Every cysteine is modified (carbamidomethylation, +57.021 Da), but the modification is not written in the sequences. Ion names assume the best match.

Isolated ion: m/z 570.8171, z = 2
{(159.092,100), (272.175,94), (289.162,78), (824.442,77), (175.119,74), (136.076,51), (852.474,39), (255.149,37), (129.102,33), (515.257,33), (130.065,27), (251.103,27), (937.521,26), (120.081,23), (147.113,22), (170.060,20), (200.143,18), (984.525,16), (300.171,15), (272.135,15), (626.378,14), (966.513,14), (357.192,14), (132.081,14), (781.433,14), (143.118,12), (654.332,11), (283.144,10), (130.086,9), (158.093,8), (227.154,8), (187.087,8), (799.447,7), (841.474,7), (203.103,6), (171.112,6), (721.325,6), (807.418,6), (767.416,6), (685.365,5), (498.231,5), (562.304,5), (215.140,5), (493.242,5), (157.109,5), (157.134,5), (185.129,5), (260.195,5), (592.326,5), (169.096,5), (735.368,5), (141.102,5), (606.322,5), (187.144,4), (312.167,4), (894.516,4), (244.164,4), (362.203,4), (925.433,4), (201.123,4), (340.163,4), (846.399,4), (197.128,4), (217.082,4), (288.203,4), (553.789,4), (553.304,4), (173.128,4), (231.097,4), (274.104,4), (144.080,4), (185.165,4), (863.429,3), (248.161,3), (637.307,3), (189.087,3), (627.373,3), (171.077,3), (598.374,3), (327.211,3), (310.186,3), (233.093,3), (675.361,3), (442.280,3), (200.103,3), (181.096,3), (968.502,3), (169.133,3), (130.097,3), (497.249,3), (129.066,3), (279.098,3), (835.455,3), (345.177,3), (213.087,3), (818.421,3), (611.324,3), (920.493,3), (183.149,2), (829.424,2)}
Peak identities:
159.09,imm W
272.18,a2
289.16,y2
824.44,y7-17
175.12,y1
852.47,b7
515.26,y4
937.52,y8-17
300.17,b2
272.14,y2-17
626.38,b5
966.51,b8
357.19,b3
143.12,internal LG-28
654.33,y5-17
158.09,y1-17
171.11,internal LG
767.42,y6-17
498.23,y4-17
562.30,prec-17(2+)
157.11,y1-18
327.21,internal GIR
497.25,y4-18
Likeliest peptide: WLGIRPENR
Assignment confidence: very high, 99%
Next best: none in contention
Formula: C51H81N17O13
Calculated mass: 1139.6200 Da
Error: -0.3 ppm
Share of listed intensity explained: 54%
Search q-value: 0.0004
Observed mass: 1139.620 Da
Residues whose order the peaks leave open: W1-L2, I4-R5, P6-E7

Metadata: The proteins underwent trypsin digestion. For these measurements the instrument was Q Exactive HF and fragmentation was done by HCD.